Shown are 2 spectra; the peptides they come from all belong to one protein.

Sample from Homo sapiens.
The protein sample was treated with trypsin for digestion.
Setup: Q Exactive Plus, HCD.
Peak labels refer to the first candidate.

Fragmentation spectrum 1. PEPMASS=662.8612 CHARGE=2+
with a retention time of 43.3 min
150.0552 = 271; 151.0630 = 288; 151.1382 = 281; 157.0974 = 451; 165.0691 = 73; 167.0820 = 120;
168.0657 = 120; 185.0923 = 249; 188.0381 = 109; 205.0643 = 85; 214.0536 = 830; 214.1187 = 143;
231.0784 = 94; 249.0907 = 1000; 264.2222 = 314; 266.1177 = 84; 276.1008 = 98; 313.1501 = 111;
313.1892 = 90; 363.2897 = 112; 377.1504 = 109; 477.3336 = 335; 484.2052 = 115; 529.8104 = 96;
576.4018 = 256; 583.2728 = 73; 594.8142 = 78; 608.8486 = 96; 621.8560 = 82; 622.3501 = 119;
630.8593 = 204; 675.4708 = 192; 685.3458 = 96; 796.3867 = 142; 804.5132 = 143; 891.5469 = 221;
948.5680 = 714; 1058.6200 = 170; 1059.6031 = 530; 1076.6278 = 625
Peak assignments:
y_1 151.1382
y_2 264.2222
y_3 363.2897
y_4 477.3336
y_5 576.4018
y_6 675.4708
y_7 804.5132
y_8 891.5469
y_9 948.5680
y_10 1076.6278
b_2 249.0907
b_3 377.1504
y_10-H2O 1058.6200
y_10-NH3 1059.6031
y_10-H2O(2+) 529.8104
b_2-CH4SO 185.0923
b_2-H2O 231.0784
b_3-CH4SO 313.1501
parent-CH4SO(2+) 630.8593
int VN 214.1187
int M[Oxidation]Q 276.1008
int VVN 313.1892
Ranked matches: {"TM[Oxidation]QGSEVVNVLK[Label:2H(4)]": 0.99}

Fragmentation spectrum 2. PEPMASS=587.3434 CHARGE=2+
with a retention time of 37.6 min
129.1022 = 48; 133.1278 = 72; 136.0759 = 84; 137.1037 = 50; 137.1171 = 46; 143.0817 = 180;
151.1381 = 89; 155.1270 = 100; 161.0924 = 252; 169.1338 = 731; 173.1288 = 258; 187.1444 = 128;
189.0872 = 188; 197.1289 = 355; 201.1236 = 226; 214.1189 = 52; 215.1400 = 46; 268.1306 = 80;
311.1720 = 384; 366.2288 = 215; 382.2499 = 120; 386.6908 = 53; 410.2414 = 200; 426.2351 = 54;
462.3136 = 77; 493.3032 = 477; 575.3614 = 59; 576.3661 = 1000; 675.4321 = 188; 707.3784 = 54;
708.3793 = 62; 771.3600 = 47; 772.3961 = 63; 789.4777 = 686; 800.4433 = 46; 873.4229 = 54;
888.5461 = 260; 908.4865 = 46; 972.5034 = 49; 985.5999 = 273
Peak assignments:
y_1 151.1381
y_3 366.2288
y_5 576.3661
y_6 675.4321
y_7 789.4777
y_8 888.5461
y_9 985.5999
y_9(2+) 493.3032
b_2 189.0872
y_1-H2O 133.1278
b_3-H2O 268.1306
a_2 161.0924
int PV-CO 169.1338
int IS-CO 173.1288
int PV 197.1289
int IS 201.1236
int VN 214.1189
int PVN 311.1720
int PVNV 410.2414
int PISQ 426.2351
Ranked matches: {"STPVNVPISQK[Label:2H(4)]": 0.99}

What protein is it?
Programmed cell death 6-interacting protein (PDCD6IP, Q8WUM4).

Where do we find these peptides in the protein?
STPVNVPISQK (340-350), TMQGSEVVNVLK (542-553).

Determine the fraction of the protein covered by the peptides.
Coverage = 23/868 residues = 3%.